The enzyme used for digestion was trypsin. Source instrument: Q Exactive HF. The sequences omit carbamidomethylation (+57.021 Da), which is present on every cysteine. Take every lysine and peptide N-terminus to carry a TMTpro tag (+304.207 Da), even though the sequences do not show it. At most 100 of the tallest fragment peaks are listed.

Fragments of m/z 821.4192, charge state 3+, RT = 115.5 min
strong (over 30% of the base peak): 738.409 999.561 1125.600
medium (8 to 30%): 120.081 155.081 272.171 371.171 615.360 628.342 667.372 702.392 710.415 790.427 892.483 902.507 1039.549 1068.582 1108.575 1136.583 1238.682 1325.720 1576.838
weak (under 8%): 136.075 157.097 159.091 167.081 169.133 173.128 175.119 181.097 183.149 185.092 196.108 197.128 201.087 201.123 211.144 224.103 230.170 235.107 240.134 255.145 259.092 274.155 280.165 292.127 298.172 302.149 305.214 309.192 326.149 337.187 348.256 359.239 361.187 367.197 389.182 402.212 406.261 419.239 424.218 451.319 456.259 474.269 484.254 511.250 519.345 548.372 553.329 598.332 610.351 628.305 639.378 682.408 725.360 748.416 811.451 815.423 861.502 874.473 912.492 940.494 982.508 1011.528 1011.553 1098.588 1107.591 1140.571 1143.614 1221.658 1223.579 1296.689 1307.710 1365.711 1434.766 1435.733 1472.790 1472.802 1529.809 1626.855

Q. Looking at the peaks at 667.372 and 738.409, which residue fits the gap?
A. Observed difference: 71.037. Matching residue: alanine (A). Residue mass: 71.037.

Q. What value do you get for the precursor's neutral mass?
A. In daltons, 2461.236, from (m/z − 1.00728) × 3.

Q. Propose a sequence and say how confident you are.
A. TFGGAPGFSLGS(ph)PLSSPVFPR
Estimated probability: 99%

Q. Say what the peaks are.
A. 738.409 = b5; 1125.600 = y11-H3PO4; 999.561 = y9; 667.372 = b4; 892.483 = b7; 615.360 = y5; 710.415 = a5; 120.081 = immonium F; 702.392 = y6; 272.171 = y2; 1238.682 = y12-H3PO4; 1325.720 = y13-H3PO4; 155.081 = int. PG; 902.507 = y8; 1108.575 = b9-H2O; 1068.582 = y10-H3PO4; 1039.549 = b8; 406.261 = b1; 419.239 = y3; 183.149 = int. PL-CO; 1626.855 = y16-H3PO4; 1011.553 = a8; 1365.711 = b12-H3PO4; 389.182 = int. PGFS; 175.119 = y1; 255.145 = y2-NH3; 302.149 = int. PGF; 553.329 = b2; 610.351 = b3; 173.128 = int. SL-CO; 167.081 = int. SP-H2O; 1529.809 = y15-H3PO4; 1223.579 = y11; 201.123 = int. SL; 211.144 = int. PL; 402.212 = y3-NH3; 169.133 = int. PV-CO; 305.214 = whole tag; 1221.658 = b10-H2O; 1472.790 = y14-H3PO4; 197.128 = int. PV; 874.473 = b7-H2O; 1296.689 = b11; 639.378 = a4; 292.127 = int. GFS; 235.107 = int. FS; 598.332 = y5-NH3; 185.092 = int. SP; 157.097 = int. SP-CO

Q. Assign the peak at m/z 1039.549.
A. The ion b8 gives the peak at m/z 1039.549; it corresponds to the first 8 residues (TFGGAPGF), charge 1+.

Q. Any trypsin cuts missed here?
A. Count: 0.